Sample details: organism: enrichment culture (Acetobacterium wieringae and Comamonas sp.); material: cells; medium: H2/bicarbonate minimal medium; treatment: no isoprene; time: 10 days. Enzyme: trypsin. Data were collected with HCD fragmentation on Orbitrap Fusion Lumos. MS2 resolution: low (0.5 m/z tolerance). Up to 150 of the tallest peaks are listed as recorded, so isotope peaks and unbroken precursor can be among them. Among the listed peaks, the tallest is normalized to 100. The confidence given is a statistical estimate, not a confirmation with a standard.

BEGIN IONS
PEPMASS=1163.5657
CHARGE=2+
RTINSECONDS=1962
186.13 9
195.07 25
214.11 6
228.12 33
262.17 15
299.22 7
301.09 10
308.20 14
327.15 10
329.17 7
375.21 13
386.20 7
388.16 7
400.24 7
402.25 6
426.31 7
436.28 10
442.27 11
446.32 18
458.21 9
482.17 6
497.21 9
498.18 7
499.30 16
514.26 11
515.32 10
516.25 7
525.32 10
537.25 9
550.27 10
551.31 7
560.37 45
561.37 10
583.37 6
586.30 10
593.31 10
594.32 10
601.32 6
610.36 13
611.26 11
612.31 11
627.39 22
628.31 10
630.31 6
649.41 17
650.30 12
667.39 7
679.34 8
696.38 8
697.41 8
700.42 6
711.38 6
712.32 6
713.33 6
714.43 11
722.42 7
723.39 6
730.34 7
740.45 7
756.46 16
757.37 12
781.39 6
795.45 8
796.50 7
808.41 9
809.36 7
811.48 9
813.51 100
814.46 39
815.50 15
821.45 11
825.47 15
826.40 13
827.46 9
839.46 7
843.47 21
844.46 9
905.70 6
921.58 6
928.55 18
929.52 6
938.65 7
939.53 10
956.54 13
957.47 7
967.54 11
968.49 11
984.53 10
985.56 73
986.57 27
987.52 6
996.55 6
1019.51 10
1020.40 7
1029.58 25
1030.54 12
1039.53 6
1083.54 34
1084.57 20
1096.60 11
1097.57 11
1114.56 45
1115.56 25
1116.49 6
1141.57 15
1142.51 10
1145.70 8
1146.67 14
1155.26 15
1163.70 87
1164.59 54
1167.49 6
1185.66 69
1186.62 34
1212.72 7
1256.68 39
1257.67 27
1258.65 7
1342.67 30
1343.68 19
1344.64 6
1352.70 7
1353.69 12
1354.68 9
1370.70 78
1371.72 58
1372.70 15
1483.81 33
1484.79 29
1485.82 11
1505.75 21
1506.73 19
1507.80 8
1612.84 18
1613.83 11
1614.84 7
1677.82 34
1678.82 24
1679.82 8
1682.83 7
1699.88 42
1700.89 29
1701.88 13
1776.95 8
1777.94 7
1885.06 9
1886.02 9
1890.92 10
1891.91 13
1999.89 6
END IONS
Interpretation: INVDGQSEINAAEGDGPVNALDK (confidence 99%)
Mods: none | Molecular formula: C96H156N28O39 | Monoisotopic mass: 2325.1084 Da | Bonds covered: 19 of 22 | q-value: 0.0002
Peak labels:
- y2, 262.17
- y3, 375.21
- y4, 446.32
- y5, 560.37
- y7, 756.46
- y8, 813.51
- y9, 928.55
- y10, 985.56
- y11, 1114.56
- y12, 1185.66
- y12^2, 593.31
- y13, 1256.68
- y14, 1370.70
- y15, 1483.81
- y16, 1612.84
- y17, 1699.88
- y19, 1885.06
- y20, 1999.89
- b2, 228.12
- b3, 327.15
- b4, 442.27
- b5, 499.30
- b6, 627.39
- b7, 714.43
- b8, 843.47
- b9, 956.54
- b11, 1141.57
- b12, 1212.72
- y8-18, 795.45
- y10-18, 967.54
- y10-17, 968.49
- y11-18, 1096.60
- y14-18, 1352.70
- y14-17, 1353.69
- y17-17, 1682.83
- b5-17, 482.17
- b6-17, 610.36
- b7-18, 696.38
- b7-17, 697.41
- b8-18, 825.47
- b9-18, 938.65
- b9-17, 939.53
- a3, 299.22
- y5 13C, 561.37
- b6 13C, 628.31
- y8 13C, 814.46
- b8 13C, 844.46
- y9 13C, 929.52
- b9 13C, 957.47
- y10 13C, 986.57
- y11 13C, 1115.56
- b11 13C, 1142.51
- y12 13C, 1186.62
- y13 13C, 1257.67
- y14-17 13C, 1354.68
- y14 13C, 1371.72
- y15 13C, 1484.79
- y16 13C, 1613.83
- y17 13C, 1700.89
- y19 13C, 1886.02